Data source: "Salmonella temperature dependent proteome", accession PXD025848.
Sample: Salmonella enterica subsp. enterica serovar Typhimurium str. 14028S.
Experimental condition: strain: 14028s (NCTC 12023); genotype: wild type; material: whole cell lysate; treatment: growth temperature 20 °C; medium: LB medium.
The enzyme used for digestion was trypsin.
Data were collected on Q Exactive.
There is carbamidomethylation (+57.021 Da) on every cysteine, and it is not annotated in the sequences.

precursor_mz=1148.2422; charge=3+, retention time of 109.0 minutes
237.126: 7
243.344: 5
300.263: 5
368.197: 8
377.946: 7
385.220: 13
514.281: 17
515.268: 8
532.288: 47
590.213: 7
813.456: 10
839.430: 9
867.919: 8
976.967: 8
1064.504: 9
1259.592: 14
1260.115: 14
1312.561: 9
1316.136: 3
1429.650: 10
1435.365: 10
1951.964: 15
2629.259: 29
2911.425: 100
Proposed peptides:
1. AANKFPAIIYGGSEAPIAIELDHDQVMNMQAK (60%)
What each peak is:
- 2911.425: y27
- 532.288: b5
- 514.281: b5-H2O
- 385.220: b4
- 1429.650: y12
- 813.456: b8
- 1064.504: y9
- 976.967: y17^2
- 515.268: b5-NH3
- 368.197: b4-NH3